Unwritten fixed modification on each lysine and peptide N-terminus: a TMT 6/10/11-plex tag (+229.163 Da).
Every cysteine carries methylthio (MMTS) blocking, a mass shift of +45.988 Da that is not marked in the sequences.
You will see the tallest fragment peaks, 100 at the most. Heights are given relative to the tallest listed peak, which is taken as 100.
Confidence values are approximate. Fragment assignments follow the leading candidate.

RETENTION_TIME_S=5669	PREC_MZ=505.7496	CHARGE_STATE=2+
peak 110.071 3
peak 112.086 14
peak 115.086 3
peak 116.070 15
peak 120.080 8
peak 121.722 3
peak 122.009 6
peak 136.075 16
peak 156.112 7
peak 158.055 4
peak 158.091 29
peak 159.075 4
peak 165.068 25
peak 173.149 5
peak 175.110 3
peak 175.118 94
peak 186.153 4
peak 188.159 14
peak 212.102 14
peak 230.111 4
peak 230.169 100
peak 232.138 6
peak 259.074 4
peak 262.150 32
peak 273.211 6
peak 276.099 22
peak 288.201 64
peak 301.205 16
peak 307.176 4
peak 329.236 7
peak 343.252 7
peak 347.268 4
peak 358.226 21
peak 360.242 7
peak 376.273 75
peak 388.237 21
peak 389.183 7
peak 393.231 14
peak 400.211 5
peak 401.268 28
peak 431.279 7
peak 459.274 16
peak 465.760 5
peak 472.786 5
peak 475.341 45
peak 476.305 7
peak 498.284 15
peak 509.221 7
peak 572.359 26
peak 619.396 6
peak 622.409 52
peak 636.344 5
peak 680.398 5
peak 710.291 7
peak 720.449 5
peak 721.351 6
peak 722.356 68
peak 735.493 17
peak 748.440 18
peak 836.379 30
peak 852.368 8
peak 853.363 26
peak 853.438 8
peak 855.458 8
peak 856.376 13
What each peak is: y1 175.118 | y6 710.291 | b1 301.205 | b2 388.237 | b3 459.274 | b4 572.359 | b5 721.351 | b6 836.379 | y1-NH3 158.091 | a1 273.211 | a2 360.242 | a3 431.279 | imm(R-NH3) 112.086 | whole tag 230.169
Peptide: ASALCDR
Confidence: fairly high
Formula: C37[13C]4H72N11[15N]O13S2
Calculated monoisotopic mass: 1009.4888 Da
Precursor error: -4.1 ppm
Share of listed intensity explained: 33%
Backbone bonds with an ion: 6 of 6
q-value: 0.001
Observed mass: 1009.485 Da
Order not shown by the fragments: none

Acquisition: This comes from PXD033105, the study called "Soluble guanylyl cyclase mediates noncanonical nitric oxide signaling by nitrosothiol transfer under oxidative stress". The study covers Mus musculus and Rattus norvegicus. Protease used: trypsin. Instrument = Q Exactive HF.